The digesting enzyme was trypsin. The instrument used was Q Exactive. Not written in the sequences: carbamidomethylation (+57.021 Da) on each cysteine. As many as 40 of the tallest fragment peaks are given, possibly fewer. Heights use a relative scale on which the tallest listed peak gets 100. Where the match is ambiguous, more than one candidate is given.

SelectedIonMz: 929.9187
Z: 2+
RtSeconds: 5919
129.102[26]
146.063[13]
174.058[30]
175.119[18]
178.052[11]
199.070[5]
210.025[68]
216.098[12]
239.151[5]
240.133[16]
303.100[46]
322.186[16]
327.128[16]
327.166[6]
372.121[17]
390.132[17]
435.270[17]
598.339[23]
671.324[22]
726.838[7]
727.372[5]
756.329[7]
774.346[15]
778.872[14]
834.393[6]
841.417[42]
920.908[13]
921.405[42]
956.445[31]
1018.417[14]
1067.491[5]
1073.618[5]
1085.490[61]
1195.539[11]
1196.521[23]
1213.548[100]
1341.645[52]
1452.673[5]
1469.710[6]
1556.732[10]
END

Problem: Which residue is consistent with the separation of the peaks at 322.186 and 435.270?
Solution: The peaks are 113.084 apart, matching leucine or isoleucine (L/I) with residue mass 113.084.

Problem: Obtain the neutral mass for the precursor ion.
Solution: The expression (m/z − 1.00728) × 2 evaluates to 1857.823 Da.

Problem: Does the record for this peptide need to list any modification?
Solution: The answer is yes: acetylation on the N-terminus.

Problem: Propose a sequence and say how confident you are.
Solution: (+42.01)-MESQKQEDNEYIFR
Match confidence: confident
Alternative assignments: none

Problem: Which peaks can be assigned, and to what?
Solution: 146.063: a1, 174.058: b1, 175.119: y1, 216.098: internal-SQ, 303.100: b2, 322.186: y2, 372.121: b3-18, 390.132: b3, 435.270: y3, 598.339: y4, 671.324: y10^2, 726.838: y11-17^2, 727.372: y5, 756.329: b6-18, 774.346: b6, 778.872: y12^2, 834.393: y13-18^2, 841.417: y6, 920.908: prec-18^2, 921.405: prec-17^2, 956.445: y7, 1018.417: b8, 1067.491: y8-18, 1085.490: y8, 1195.539: y9-18, 1196.521: y9-17, 1213.548: y9, 1341.645: y10, 1452.673: y11-17, 1469.710: y11, 1556.732: y12